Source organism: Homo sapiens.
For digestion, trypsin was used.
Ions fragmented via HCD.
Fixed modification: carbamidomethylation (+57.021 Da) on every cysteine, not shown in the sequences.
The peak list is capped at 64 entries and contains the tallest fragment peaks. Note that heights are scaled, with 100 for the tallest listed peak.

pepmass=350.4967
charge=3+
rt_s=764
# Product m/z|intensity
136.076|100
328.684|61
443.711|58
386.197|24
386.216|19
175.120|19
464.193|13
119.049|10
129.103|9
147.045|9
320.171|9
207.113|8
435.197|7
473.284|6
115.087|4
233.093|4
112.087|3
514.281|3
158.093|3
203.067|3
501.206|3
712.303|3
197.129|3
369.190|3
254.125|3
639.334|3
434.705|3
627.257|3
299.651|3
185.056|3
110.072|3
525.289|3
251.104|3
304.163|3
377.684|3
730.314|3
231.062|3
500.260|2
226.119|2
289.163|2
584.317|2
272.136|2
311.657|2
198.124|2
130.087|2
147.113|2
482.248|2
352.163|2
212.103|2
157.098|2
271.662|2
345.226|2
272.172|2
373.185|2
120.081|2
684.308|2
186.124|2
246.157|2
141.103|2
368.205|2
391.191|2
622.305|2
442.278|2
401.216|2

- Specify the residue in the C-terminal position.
  R, arginine.

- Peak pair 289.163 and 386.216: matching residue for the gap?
  Observed 97.053, residue mass 97.053, matched to proline (P).

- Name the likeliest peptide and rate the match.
  YDDNRPNR
Probability correct: 0.99

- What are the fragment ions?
  imm. Y at 136.076 | y5++ at 328.684 | y7++ at 443.711 | y6++ at 386.197 | y3 at 386.216 | y1 at 175.120 | y5-NH3++ at 320.171 | y7-NH3++ at 435.197 | imm. R-NH3 at 112.087 | y1-NH3 at 158.093 | int DD-CO at 203.067 | int DDNR at 501.206 | y3-NH3 at 369.190 | y5-NH3 at 639.334 | y7-H2O++ at 434.705 | y4-NH3 at 525.289 | a2 at 251.104 | y6-NH3++ at 377.684 | int DD at 231.062 | y2 at 289.163 | y2-NH3 at 272.136 | int NRPN at 482.248 | int PN at 212.103 | y4++ at 271.662 | y3-H2O at 368.205

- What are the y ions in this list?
  y1, y2, y3, y4, y5, y6 and y7.

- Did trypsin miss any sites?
  None present.